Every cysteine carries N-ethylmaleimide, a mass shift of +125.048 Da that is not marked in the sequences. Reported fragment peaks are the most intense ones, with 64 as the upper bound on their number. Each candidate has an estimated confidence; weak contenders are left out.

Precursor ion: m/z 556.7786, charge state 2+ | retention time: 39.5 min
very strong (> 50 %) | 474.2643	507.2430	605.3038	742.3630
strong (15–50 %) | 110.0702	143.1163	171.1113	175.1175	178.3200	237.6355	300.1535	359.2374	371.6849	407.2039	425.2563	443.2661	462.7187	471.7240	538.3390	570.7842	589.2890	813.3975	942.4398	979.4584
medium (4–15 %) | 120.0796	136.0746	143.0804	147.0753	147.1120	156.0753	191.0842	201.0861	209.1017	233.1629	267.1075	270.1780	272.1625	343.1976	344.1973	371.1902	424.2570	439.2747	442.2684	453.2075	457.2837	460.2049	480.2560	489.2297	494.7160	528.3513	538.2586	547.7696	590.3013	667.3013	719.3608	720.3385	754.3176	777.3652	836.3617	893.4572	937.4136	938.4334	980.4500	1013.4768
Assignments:
mz,ion
175.1175,y1 +R
359.2374,y3 +AL
474.2643,y4 +D
605.3038,y5 +M
742.3630,y6 +H
371.6849,y6²⁺
813.3975,y7 +A
407.2039,y7²⁺
942.4398,y8 +E
471.7240,y8²⁺
1013.4768,y9 +A
507.2430,y9²⁺
171.1113,b2 +VA
300.1535,b3 +E
371.1902,b4 +A
754.3176,b7 +HMD
938.4334,b9 +AL
462.7187,y8-H2O²⁺
143.1163,a2
343.1976,a4
547.7696,precursor-H2O²⁺
201.0861,internal AE
209.1017,internal AH
110.0702,imm H
Possible sequences:
#1 VAEAHMDALR [99%]
Theoretical neutral mass: 1111.5444 Da
Error: -1.6 ppm
Explained intensity: 59%
Neutral mass: 1111.543 Da

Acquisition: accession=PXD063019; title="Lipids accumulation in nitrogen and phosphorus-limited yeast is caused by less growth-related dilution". Species listed for the study: Yarrowia lipolytica and Rhodotorula toruloides. The sample: strain: IFO0880; material: cells; method: label-free data-dependent acquisition, Orbitrap Fusion Lumos. Enzymatic digestion was performed using trypsin. Fragmentation by HCD.